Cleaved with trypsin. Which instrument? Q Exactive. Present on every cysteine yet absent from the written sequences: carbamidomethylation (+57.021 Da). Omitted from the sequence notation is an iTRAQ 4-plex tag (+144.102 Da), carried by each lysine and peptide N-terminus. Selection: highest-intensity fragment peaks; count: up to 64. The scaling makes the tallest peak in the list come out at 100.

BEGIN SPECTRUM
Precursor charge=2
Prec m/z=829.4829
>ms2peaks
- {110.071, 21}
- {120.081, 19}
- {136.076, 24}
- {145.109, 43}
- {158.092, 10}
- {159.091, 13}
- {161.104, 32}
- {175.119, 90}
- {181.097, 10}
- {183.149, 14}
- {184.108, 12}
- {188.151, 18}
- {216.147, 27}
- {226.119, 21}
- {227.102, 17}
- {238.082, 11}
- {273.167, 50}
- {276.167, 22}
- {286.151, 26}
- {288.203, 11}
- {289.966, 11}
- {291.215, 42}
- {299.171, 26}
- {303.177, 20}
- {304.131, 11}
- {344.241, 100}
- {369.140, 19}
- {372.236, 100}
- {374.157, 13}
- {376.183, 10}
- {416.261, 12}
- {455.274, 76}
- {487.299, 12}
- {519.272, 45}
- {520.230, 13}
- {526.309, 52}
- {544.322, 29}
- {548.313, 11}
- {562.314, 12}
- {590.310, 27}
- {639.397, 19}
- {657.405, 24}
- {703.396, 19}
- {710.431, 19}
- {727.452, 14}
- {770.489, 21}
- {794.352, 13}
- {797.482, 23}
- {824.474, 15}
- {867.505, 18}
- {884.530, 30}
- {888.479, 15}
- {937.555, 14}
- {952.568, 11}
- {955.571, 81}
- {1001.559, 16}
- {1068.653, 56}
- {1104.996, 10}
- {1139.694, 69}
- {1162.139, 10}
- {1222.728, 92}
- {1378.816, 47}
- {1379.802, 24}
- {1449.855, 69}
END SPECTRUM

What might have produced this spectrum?
AGVM(ox)ALANLLQIQR
Posterior probability: 0.99
Other candidates: n/a

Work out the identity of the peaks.
| m/z | ion |
|---|---|
| 145.11 | tag ion |
| 158.09 | y1-NH3 |
| 175.12 | y1 |
| 188.15 | a1 |
| 216.15 | b1 |
| 273.17 | b2 |
| 286.15 | y2-NH3 |
| 299.17 | int. LAN |
| 303.18 | y2 |
| 304.13 | int. GVM(ox) |
| 344.24 | a3 |
| 372.24 | b3 |
| 416.26 | y3 |
| 455.27 | b4-CH4SO |
| 519.27 | b4 |
| 526.31 | y4-H2O |
| 544.32 | y4 |
| 562.31 | a5 |
| 590.31 | b5 |
| 639.40 | b6-CH4SO |
| 657.41 | y5 |
| 703.40 | b6 |
| 710.43 | b7-CH4SO |
| 770.49 | y6 |
| 797.48 | p-CH4SO^2+ |
| 824.47 | b8-CH4SO |
| 867.51 | y7-NH3 |
| 884.53 | y7 |
| 888.48 | b8 |
| 937.56 | b9-CH4SO |
| 955.57 | y8 |
| 1001.56 | b9 |
| 1068.65 | y9 |
| 1139.69 | y10 |
| 1222.73 | y11-CH4SO |
| 1378.82 | y13-CH4SO |